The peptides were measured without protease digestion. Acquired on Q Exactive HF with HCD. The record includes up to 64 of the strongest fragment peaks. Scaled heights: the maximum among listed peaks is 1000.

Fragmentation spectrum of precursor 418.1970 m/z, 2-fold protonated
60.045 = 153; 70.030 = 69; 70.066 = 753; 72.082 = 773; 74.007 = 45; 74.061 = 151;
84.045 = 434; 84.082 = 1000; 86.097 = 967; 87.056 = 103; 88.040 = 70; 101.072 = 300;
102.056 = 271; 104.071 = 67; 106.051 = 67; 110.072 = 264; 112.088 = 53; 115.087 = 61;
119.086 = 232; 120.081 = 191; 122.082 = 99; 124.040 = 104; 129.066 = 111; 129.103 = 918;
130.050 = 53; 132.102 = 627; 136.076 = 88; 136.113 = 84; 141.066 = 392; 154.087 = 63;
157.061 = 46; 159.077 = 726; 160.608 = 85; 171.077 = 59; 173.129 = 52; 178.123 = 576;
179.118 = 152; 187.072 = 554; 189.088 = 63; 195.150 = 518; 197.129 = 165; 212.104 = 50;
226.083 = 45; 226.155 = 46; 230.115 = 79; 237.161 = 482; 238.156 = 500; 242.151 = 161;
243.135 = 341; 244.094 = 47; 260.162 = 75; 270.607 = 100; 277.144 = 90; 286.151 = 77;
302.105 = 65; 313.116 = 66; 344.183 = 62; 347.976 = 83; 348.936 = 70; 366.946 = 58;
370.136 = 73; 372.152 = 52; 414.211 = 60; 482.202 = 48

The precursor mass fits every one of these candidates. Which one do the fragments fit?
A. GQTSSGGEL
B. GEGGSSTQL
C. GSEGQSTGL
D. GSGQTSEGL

B
b and y ions that find a matching peak: 1 for A, 4 for B, 1 for C and 1 for D.

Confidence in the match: 95%
Annotated peaks:
ion	m/z
y1 +L	132.10
y2 +Q	260.16
b2 +GE	187.07
b3 +G	244.09
y2-H2O	242.15
y2-NH3	243.14
y3-NH3	344.18
b3-H2O	226.08
b5-H2O	370.14
a2	159.08
S immonium	60.05
T immonium	74.06
E-H2O immonium	84.05
L/I immonium	86.10
Q immonium	101.07
E immonium	102.06